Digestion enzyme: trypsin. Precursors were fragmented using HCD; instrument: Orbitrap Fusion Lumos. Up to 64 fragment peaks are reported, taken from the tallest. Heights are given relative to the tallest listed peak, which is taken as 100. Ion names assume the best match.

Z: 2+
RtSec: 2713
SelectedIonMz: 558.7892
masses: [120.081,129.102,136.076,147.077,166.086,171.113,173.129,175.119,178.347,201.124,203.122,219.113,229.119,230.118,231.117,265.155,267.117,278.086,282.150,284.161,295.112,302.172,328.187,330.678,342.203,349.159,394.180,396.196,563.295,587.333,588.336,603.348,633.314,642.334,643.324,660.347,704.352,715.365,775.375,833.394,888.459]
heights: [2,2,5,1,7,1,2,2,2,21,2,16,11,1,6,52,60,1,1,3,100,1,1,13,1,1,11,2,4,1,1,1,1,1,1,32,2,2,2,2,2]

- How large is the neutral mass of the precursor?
  Taking the proton mass 1.00728 off the m/z and then multiplying by 2 gives 1115.564 Da.

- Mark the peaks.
  120.081 = imm(F), 175.119 = y1, 201.124 = a2, 229.119 = b2, 282.150 = y5^2+, 330.678 = y6^2+, 342.203 = b3, 563.295 = y5, 642.334 = y6-18, 643.324 = y6-17, 660.347 = y6, 775.375 = y7, 888.459 = y8

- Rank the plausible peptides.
  DILDPPGFSR (confidence 0.99)

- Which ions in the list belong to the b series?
  b2 and b3.